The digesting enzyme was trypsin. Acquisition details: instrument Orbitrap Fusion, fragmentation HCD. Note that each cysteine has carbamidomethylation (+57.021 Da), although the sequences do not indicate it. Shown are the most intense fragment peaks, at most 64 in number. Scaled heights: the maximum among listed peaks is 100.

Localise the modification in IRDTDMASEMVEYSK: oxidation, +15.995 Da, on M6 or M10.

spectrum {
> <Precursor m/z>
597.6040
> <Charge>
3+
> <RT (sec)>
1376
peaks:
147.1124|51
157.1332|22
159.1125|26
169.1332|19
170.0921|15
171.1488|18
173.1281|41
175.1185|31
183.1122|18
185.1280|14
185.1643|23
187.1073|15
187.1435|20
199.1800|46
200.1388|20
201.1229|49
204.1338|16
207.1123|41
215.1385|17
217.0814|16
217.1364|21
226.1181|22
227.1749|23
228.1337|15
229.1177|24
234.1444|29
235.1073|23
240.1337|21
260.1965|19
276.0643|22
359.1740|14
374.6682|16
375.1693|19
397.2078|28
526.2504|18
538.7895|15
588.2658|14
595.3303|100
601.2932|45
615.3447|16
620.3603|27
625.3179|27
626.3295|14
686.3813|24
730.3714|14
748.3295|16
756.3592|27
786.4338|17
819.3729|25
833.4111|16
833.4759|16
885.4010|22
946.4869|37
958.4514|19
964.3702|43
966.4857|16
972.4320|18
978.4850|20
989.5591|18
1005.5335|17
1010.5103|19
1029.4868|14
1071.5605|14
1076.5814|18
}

The modified site is M6, giving IRDTDM(+15.99)ASEMVEYSK. y6+ at 756.3592, b7+ at 819.3729 and y7+ at 885.4010: consistent with M6, not with M10.

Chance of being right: 0.99
Assigned peaks: 147.1124 y1+; 234.1444 y2+; 374.6682 b6++; 397.2078 y3+; 526.2504 y4+; 601.2932 b5+; 625.3179 y5+; 748.3295 b6+; 756.3592 y6+; 819.3729 b7+; 885.4010 y7+; 972.4320 y8+